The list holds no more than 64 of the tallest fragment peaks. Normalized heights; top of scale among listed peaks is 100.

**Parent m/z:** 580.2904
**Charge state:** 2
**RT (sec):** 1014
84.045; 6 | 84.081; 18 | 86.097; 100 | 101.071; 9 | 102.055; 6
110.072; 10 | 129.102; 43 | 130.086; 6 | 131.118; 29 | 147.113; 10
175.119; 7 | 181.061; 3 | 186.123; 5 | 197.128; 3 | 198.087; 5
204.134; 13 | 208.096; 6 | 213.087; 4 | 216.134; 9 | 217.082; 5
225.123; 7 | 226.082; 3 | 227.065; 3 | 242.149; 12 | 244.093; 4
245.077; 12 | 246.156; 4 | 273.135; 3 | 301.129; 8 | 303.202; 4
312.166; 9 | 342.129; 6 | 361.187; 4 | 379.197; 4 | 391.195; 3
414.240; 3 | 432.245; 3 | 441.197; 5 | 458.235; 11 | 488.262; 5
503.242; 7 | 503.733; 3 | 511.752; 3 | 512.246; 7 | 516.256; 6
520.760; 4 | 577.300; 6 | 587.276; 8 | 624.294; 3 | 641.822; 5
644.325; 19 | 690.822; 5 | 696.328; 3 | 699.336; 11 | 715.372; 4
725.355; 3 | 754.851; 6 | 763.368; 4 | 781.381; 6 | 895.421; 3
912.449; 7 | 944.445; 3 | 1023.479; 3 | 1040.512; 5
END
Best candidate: SKYHPDEVGK
Probability: 0.99
Formula: C51H78N14O17 | Error: -0.6 ppm | Matched intensity: 34% | Backbone bonds with an ion: 7 of 9 | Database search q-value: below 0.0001
Assignments: immonium E-H2O (84.045), immonium K-NH3 (84.081), immonium E (102.055), immonium H (110.072), y1-H2O (129.102), y1-NH3 (130.086), y1 (147.113), y2-H2O (186.123), y2 (204.134), b2 (216.134), y3 (303.202), b3-H2O (361.187), b3 (379.197), y7++ (391.195), y4 (432.245), a4 (488.262), b4 (516.256), y6 (644.325), y7-H2O (763.368), y7 (781.381), y8 (944.445)

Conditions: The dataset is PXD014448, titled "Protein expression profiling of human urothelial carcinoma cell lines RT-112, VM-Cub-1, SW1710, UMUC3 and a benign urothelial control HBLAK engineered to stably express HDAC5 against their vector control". Sampled organism(s): Homo sapiens. Experimental condition: strain: VM-CUB-1; material: cultured cells; genotype: HDAC5 overexpression (lentiviral); health: urothelial carcinoma; medium: DMEM GlutaMAX with 10% fetal calf serum. The protease used was trypsin. Measured on Q Exactive (HCD).